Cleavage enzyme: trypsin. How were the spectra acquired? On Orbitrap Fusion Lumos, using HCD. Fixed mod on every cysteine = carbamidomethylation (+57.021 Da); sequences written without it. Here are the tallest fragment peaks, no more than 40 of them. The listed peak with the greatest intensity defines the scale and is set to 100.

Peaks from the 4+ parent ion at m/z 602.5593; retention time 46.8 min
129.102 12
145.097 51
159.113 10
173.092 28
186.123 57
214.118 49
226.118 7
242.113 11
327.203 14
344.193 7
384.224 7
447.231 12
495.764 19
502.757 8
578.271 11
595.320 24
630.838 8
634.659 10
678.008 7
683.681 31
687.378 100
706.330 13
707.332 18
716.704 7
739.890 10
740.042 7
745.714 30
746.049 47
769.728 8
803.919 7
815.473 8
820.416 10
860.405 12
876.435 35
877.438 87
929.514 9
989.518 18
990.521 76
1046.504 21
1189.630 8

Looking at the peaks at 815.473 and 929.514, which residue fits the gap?
The residue matching the gap of 114.041 is asparagine (N), residue mass 114.043.

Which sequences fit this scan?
{"TASVFGTHQAFAPYNKPSLSGAR": 0.99}

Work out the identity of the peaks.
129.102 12 ?
145.097 51 a_2
159.113 10 ?
173.092 28 b_2
186.123 57 ?
214.118 49 ?
226.118 7 ?
242.113 11 b_3-H2O
327.203 14 ?
344.193 7 y_7++
384.224 7 ?
447.231 12 ?
495.764 19 ?
502.757 8 ?
578.271 11 ?
595.320 24 y_11++
630.838 8 y_12++
634.659 10 y_18+++
678.008 7 ?
683.681 31 y_19+++
687.378 100 y_7
706.330 13 ?
707.332 18 ?
716.704 7 y_20+++
739.890 10 y_14++
740.042 7 ?
745.714 30 y_21+++
746.049 47 y_21+++ 13C
769.728 8 ?
803.919 7 y_15++
815.473 8 y_8
820.416 10 ?
860.405 12 ?
876.435 35 ?
877.438 87 ?
929.514 9 y_9
989.518 18 ?
990.521 76 ?
1046.504 21 ?
1189.630 8 y_11

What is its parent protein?
Probable E3 ubiquitin-protein ligase DTX2 (DTX2, Q86UW9), residues 234 to 256.